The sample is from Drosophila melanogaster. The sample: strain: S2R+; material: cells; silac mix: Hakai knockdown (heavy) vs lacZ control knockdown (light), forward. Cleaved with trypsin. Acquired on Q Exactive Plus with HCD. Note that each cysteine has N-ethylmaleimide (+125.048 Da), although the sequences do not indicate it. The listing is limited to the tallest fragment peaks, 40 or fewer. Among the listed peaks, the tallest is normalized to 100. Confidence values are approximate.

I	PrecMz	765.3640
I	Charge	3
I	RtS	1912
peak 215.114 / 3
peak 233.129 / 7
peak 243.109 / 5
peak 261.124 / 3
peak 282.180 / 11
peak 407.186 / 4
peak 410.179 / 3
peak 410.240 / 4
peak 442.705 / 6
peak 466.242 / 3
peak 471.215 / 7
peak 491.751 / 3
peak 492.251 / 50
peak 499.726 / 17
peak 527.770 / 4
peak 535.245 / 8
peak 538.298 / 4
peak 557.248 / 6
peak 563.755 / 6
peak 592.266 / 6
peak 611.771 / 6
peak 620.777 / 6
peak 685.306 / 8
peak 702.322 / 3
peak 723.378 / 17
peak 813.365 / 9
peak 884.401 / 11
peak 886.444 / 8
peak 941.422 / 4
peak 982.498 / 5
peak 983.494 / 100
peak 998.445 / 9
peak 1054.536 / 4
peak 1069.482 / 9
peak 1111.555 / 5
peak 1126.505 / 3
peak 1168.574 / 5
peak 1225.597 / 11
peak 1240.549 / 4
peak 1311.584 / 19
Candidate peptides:
- HQQYQQAGGAGGGAPYGQQQPR(+10.01)	99%
Modified residues: a heavy SILAC label on R22; Chemical formula: C90[13C]6H142N30[15N]4O32; Monoisotopic mass: 2293.0612 Da; Mass error: +3.9 ppm; Bonds covered: 16 of 21; Observed mass: 2293.070 Da; Order not shown by the fragments: H1-Y4, G17-Q18, P21-R22
Peak labels:
282.180,y2 +PR(+10.01)
410.240,y3 +Q
538.298,y4 +Q
723.378,y6 +GQ
886.444,y7 +Y
983.494,y8 +P
492.251,y8 2+
1054.536,y9 +A
527.770,y9 2+
1111.555,y10 +G
1168.574,y11 +G
1225.597,y12 +G
557.248,b4
685.306,b5 +Q
813.365,b6 +Q
407.186,b6 2+
884.401,b7 +A
442.705,b7 2+
941.422,b8 +G
471.215,b8 2+
998.445,b9 +G
499.726,b9 2+
1069.482,b10 +A
535.245,b10 2+
1126.505,b11 +G
563.755,b11 2+
592.266,b12 2+ +G
1240.549,b13 +G
620.777,b13 2+
1311.584,b14 +A
611.771,b13-H2O 2+
233.129,int(PY-CO)
243.109,int(GGAG)
261.124,int(PY)
702.322,int(PYGQQQ)